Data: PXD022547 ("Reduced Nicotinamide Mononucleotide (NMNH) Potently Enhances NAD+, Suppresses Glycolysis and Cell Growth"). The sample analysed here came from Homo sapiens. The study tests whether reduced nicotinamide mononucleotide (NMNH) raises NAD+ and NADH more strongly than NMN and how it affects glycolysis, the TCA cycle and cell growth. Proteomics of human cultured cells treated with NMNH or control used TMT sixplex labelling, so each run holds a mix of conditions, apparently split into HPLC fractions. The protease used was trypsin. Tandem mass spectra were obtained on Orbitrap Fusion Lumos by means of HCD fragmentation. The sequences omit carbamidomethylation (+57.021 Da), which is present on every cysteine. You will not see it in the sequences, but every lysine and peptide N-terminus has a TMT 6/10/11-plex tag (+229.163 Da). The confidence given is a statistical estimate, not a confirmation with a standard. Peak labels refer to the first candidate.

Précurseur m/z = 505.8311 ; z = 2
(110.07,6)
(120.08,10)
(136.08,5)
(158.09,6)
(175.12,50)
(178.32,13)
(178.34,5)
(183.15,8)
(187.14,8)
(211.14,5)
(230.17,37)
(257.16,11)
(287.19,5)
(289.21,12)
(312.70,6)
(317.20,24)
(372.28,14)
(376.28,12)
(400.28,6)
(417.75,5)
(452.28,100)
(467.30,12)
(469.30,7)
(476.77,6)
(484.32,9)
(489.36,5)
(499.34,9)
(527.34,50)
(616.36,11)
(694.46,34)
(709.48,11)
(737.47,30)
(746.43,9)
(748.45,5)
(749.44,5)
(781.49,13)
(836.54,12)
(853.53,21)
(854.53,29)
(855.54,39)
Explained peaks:
175.12  y1
484.32  y4
694.46  y6
317.20  b1
527.34  b3
737.47  b5
836.54  b6
158.09  y1-NH3
257.16  y2-NH3
467.30  y4-NH3
289.21  a1
499.34  a3
709.48  a5
230.17  whole tag
Putative peptide: SPLPIVR (90%)
Mods: only the fixed ones
Theoretical neutral mass: 1009.6487 Da
Explained intensity: 47%
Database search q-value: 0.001
Taxon: Homo sapiens
Order taken from the database: P2-L3, P4-I5